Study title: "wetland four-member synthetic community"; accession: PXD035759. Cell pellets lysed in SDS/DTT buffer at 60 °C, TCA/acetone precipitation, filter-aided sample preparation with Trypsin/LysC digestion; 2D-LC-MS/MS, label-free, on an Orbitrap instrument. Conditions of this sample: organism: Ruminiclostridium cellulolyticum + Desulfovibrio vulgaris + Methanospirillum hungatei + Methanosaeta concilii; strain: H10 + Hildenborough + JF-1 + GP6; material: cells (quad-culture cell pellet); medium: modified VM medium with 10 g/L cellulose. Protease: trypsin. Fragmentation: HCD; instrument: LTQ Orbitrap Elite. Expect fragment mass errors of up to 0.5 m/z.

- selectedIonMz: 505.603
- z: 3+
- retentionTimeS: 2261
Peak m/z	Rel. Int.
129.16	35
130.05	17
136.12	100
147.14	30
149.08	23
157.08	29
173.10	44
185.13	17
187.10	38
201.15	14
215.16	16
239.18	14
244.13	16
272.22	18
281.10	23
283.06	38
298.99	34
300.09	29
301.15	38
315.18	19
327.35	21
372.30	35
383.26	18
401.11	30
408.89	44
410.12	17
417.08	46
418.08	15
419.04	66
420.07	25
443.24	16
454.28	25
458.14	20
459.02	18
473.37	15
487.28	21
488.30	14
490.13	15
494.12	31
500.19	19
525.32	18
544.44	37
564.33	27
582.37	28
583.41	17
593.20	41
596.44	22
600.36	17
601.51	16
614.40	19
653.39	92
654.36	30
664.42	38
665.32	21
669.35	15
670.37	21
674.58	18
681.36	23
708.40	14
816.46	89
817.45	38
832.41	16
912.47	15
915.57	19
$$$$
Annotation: 129.16 [y1-H2O]; 136.12 [imm. Y]; 147.14 [y1]; 244.13 [b2]; 315.18 [b3]; 327.35 [y7++]; 401.11 [y12+++]; 408.89 [y8++]; 454.28 [y4]; 458.14 [y9++]; 494.12 [y10++]; 525.32 [y5]; 544.44 [y11++]; 582.37 [b6-H2O]; 596.44 [y6]; 600.36 [b6]; 653.39 [y7]; 654.36 [y7 13C]; 816.46 [y8]; 817.45 [y8 13C]; 915.57 [y9]
Suggested sequence: QDAITAVYGAAHGIK
Estimated probability: 0.99
Alternative assignments: none
PTMs: none; Molecular formula: C67H107N19O21; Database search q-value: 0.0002; Neutral mass: 1513.787 Da